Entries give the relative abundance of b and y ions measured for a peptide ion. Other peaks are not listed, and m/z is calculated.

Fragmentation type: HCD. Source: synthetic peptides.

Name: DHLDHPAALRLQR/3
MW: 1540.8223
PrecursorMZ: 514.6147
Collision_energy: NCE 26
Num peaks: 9
175.119 74 y1+
253.093 703 b2+
366.177 222 b3+
462.791 222 y8++
481.204 148 b4+
531.320 777 y9++
588.833 703 y10++
618.263 37 b5+
645.375 999 y11++

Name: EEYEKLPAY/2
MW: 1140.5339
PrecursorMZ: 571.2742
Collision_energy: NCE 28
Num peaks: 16
182.081 999 y1+
253.118 210 y2+
259.092 350 b2+
350.171 799 y3+
422.156 30 b3+
442.232 140 y7++
463.255 160 y4+
551.198 40 b4+
591.350 330 y5+
679.293 40 b5+
720.393 240 y6+
792.377 190 b6+
883.456 380 y7+
889.430 20 b7+
960.467 140 b8+
1012.499 20 y8+

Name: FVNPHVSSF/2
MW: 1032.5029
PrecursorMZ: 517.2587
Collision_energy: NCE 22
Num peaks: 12
166.086 689 y1+
247.144 519 b2+
253.118 220 y2+
361.187 150 b3+
394.190 40 y7++
434.719 70 b8++
576.278 260 y5+
673.330 300 y6+
781.399 60 b7+
787.373 999 y7+
868.431 180 b8+
886.442 150 y8+

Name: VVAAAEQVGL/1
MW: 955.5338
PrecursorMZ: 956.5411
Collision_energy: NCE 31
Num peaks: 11
132.102 70 y1+
189.123 140 y2+
199.144 170 b2+
270.181 460 b3+
288.192 110 y3+
341.218 539 b4+
412.255 589 b5+
416.250 140 y4+
541.298 480 b6+
669.357 999 b7+
768.425 280 b8+